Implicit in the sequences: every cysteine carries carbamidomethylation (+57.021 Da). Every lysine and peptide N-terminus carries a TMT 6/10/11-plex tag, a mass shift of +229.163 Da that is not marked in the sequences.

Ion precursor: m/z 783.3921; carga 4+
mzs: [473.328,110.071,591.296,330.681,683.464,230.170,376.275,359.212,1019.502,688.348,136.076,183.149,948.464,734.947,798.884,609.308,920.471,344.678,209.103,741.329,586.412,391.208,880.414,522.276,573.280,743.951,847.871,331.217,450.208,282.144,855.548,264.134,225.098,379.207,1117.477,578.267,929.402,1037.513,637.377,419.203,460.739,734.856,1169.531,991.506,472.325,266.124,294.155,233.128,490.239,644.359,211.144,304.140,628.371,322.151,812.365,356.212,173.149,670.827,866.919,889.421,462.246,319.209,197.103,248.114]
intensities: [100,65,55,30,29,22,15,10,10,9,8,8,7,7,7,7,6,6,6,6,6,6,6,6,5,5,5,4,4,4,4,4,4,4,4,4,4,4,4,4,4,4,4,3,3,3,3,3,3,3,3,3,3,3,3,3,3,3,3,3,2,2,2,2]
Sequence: EYS[Phospho]PPYAPSHQQYPPSHATPLPK
Chance of being right: 90%
Other candidates: EYSPPYAPS[Phospho]HQQYPPSHATPLPK, 5%
Mods: phosphorylation on S3
Monoisotopic mass: 3129.5367 Da
Matched intensity: 78%
Backbone bonds with an ion: 10 of 22
Source protein: Zinc finger CCCH domain-containing protein 4 (ZC3H4, Q9UPT8)
Fragment ions under the best match: 110.07 [H immonium], 136.08 [Y immonium], 183.15 [internal-PL-CO], 197.10 [internal-SH-CO], 209.10 [internal-HA], 211.14 [internal-PL], 225.10 [internal-SH], 230.17 [intact tag], 264.13 [internal-PPS-H2O], 266.12 [internal-HQ], 282.14 [internal-PPS], 304.14 [internal-PSH-H2O], 322.15 [internal-PSH], 331.22 [a1+], 359.21 [b1+], 376.28 [y1+], 419.20 [internal-PPSH], 450.21 [internal-PSHQ], 473.33 [y2+], 490.24 [internal-PPSHA], 522.28 [b2+], 578.27 [internal-PSHQQ], 586.41 [y3+], 591.30 [b3-H3PO4+], 628.37 [y10-H2O++], 637.38 [y10++], 670.83 [b10-H3PO4++], 683.46 [y4+], 688.35 [b4-H3PO4+], 734.86 [b11-H3PO4++], 741.33 [internal-PSHQQY], 798.88 [b12-H3PO4++], 847.87 [b12++], 855.55 [y6+], 880.41 [b13-H3PO4++], 929.40 [b13++], 948.46 [b6-H3PO4+], 1019.50 [b7-H3PO4+], 1117.48 [b7+]

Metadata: Species of origin: Homo sapiens. The protein sample was treated with trypsin for digestion. The experiment used Q Exactive as its mass spectrometer.